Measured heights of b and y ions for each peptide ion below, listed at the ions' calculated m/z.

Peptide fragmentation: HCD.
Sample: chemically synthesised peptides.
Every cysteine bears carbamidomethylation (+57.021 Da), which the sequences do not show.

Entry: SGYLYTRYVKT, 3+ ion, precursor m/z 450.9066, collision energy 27
120.066[74%](y1) 145.061[39%](b2) 248.160[29%](y2) 308.124[25%](b3) 384.224[8%](y6²⁺) 421.214[3%](b7²⁺) 465.756[77%](y7²⁺) 522.298[100%](y8²⁺) 603.830[50%](y9²⁺) 632.340[52%](y10²⁺)
666.393[4%](y5) 767.441[18%](y6) 930.504[29%](y7) 1043.588[8%](y8)

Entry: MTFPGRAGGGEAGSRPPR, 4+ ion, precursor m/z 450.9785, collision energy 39
175.119[86%](y1) 233.095[18%](b2) 272.172[10%](y2) 369.224[36%](y3) 370.712[59%](y7²⁺) 442.232[24%](y14³⁺) 474.583[100%](y15³⁺) 492.254[8%](y10²⁺) 520.765[18%](y11²⁺) 523.606[55%](y16³⁺)
556.284[28%](y12²⁺) 557.289[58%](y17³⁺) 711.371[11%](y15²⁺)

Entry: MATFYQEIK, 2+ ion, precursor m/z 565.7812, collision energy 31
147.113[14%](y1) 203.085[49%](b2) 260.197[18%](y2) 304.133[20%](b3) 340.684[1%](y5²⁺) 389.239[11%](y3) 414.219[5%](y6²⁺) 464.742[1%](y7²⁺) 517.298[19%](y4) 680.361[81%](y5)
827.430[56%](y6) 928.477[100%](y7) 999.515[46%](y8)

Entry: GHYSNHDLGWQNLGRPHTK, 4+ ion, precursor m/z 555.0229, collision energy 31
147.113[30%](y1) 195.088[91%](b2) 248.160[23%](y2) 348.646[12%](b6²⁺) 358.151[18%](b3) 406.160[100%](b7²⁺) 461.764[9%](y8²⁺) 462.702[20%](b8²⁺) 525.794[20%](y9²⁺) 559.226[11%](b5)
579.273[8%](b15³⁺) 584.252[7%](b10²⁺) 618.833[11%](y10²⁺) 620.647[10%](y16³⁺) 647.344[70%](y11²⁺) 657.310[18%](b17³⁺) 675.001[67%](y17³⁺) 695.395[39%](y6) 703.886[45%](y12²⁺) 705.303[11%](b12²⁺)
761.400[42%](y13²⁺) 922.522[15%](y8)

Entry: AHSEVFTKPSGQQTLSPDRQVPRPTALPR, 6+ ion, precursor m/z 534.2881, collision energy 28
175.119[1%](y1) 209.103[23%](b2) 272.172[1%](y2) 296.135[4%](b3) 336.161[1%](b6²⁺) 381.193[1%](b11³⁺) 386.685[1%](b7²⁺) 423.879[2%](b12³⁺) 425.178[16%](b4) 430.930[11%](y11³⁺)
450.732[1%](b8²⁺) 454.277[5%](y8²⁺) 466.565[1%](b13³⁺) 469.272[3%](y12³⁺) 499.259[1%](b9²⁺) 500.248[5%](b14³⁺) 501.623[32%](y13³⁺) 524.246[31%](b5) 530.634[86%](y14³⁺) 542.775[1%](b10²⁺)
568.329[97%](y15³⁺) 571.285[10%](b11²⁺) 602.011[100%](y16³⁺) 635.315[15%](b12²⁺) 644.697[39%](y17³⁺) 645.891[1%](y11²⁺) 654.393[3%](y6) 671.315[8%](b6) 699.344[4%](b13²⁺) 732.366[2%](b20³⁺)
767.752[4%](y21³⁺) 772.362[6%](b7) 900.457[2%](b8)

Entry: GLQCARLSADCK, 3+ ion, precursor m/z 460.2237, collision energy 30
147.113[17%](y1) 171.113[24%](b2) 299.171[6%](b3) 307.143[88%](y2) 347.165[5%](y6²⁺) 422.170[6%](y3) 425.216[24%](y7²⁺) 493.208[6%](y4) 540.750[69%](y9²⁺) 580.240[11%](y5)
604.779[100%](y10²⁺) 686.340[2%](b6) 693.324[6%](y6) 920.462[4%](y8) 1080.492[3%](y9)

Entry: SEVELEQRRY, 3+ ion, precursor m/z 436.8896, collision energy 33
182.081[1%](y1) 217.082[20%](b2) 311.675[13%](y4²⁺) 316.150[1%](b3) 338.182[2%](y2) 376.196[2%](y5²⁺) 432.738[20%](y6²⁺) 497.259[34%](y7²⁺) 546.793[100%](y8²⁺) 611.315[15%](y9²⁺)
622.342[1%](y4)

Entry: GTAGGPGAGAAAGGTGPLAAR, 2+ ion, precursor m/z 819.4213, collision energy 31
159.076[3%](b2) 175.119[11%](y1) 230.114[3%](b3) 246.156[8%](y2) 287.135[4%](b4) 317.193[8%](y3) 344.156[7%](b5) 498.231[4%](b7) 527.330[5%](y5) 569.268[9%](b8)
584.352[13%](y6) 647.847[71%](y16²⁺) 676.357[18%](y17²⁺) 685.399[7%](y7) 697.326[3%](b10) 704.868[5%](y18²⁺) 740.387[4%](y19²⁺) 742.421[13%](y8) 768.363[5%](b11) 799.442[55%](y9)
839.401[3%](b12) 870.479[56%](y10) 941.516[52%](y11) 1012.553[24%](y12) 1069.575[100%](y13) 1140.612[19%](y14) 1197.633[14%](y15) 1294.686[27%](y16) 1351.708[6%](y17) 1408.729[4%](y18)

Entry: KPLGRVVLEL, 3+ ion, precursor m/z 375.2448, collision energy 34
132.102[100%](y1) 226.155[6%](b2) 276.684[7%](b5²⁺) 326.219[10%](b6²⁺) 339.239[2%](b3) 375.753[62%](b7²⁺) 396.261[1%](b4) 432.295[41%](b8²⁺) 496.816[14%](b9²⁺) 552.362[3%](b5)
651.430[3%](b6) 750.498[11%](b7) 863.583[4%](b8)

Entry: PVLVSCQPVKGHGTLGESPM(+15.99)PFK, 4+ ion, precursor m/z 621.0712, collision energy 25
147.113[5%](y1) 197.128[67%](b2) 294.181[1%](y2) 310.213[21%](b3) 318.165[5%](y5²⁺) 361.681[5%](y6²⁺) 391.234[14%](y3) 409.281[10%](b4) 426.202[1%](y7²⁺) 434.904[1%](b12³⁺)
453.912[4%](b13³⁺) 487.594[30%](b14³⁺) 496.313[4%](b5) 511.255[8%](y9²⁺) 525.289[19%](b15³⁺) 544.296[9%](b16³⁺) 566.628[6%](y16³⁺) 587.310[14%](b17³⁺) 590.289[3%](y11²⁺) 616.321[21%](b18³⁺)
635.322[20%](y5) 648.672[2%](b19³⁺) 651.853[5%](b12²⁺) 656.344[3%](b6) 662.657[3%](y18³⁺) 680.364[6%](b13²⁺) 687.330[4%](y13²⁺) 691.668[23%](y19³⁺) 697.684[6%](b20³⁺) 722.354[19%](y6)
724.691[24%](y20³⁺) 730.888[10%](b14²⁺) 751.377[6%](y14²⁺) 762.385[100%](y21³⁺) 784.402[5%](b7) 787.430[3%](b15²⁺) 795.408[17%](y22³⁺) 800.911[2%](y15²⁺) 849.438[23%](y16²⁺) 851.397[9%](y7)
880.462[2%](b17²⁺) 908.418[34%](y8) 923.978[2%](b18²⁺) 993.482[2%](y18²⁺) 1021.502[8%](y9) 1036.998[7%](y19²⁺)